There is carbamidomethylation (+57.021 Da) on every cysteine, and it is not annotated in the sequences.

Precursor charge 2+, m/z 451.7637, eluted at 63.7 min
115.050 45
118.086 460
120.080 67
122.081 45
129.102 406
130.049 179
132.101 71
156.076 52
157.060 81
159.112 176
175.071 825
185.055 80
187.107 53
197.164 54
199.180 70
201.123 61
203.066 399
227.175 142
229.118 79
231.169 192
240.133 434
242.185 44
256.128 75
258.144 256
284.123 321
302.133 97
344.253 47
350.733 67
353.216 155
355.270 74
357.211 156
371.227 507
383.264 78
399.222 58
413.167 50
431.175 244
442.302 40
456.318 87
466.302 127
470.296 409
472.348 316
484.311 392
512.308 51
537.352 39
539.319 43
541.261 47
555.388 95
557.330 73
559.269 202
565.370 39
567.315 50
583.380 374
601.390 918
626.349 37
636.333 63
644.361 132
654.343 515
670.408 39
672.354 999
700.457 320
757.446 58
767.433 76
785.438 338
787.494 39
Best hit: DSVEKLLV, probability 0.99
Elemental formula: C40H71N9O14 | Intensity explained: 84% | Bonds covered: 7 of 7 | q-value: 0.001 | Source protein: Nck-associated protein 1-like (NCKAP1L, P55160) | Location: 526-533 | Neutral mass: 901.513 Da | Order not shown by the fragments: none
Peak assignments:
118.086	y1
159.112	internal SV-CO
175.071	a2
185.055	b2-H2O
187.107	internal SV
199.180	internal LL-CO
201.123	internal VE-CO
203.066	b2
227.175	internal LL
229.118	internal VE
231.169	y2
240.133	internal EK-H2O
242.185	internal KL
258.144	internal EK
284.123	b3-H2O
302.133	b3
344.253	y3
350.733	y6++
353.216	internal EKL-H2O
355.270	internal KLL
357.211	internal VEK
371.227	internal EKL
413.167	b4-H2O
431.175	b4
470.296	internal VEKL
472.348	y4
484.311	internal EKLL
541.261	b5-H2O
559.269	b5
583.380	y5-H2O
601.390	y5
644.361	a6
654.343	b6-H2O
672.354	b6
700.457	y6
757.446	a7
767.433	b7-H2O
785.438	b7
787.494	y7

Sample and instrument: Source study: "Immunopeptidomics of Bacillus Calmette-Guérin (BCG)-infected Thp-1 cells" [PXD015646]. Experimental condition: organism: Homo sapiens infected with Mycobacterium bovis BCG; strain: THP-1; material: macrophage-like cells (PMA-differentiated); treatment: infection with BCG-GFP; extract: HLA class I-bound peptides (W6/32 immunoprecipitation); fraction: pooled odd HPLC fractions. The peptides went into the measurement without being digested by a protease. Instrument | Orbitrap Fusion Lumos.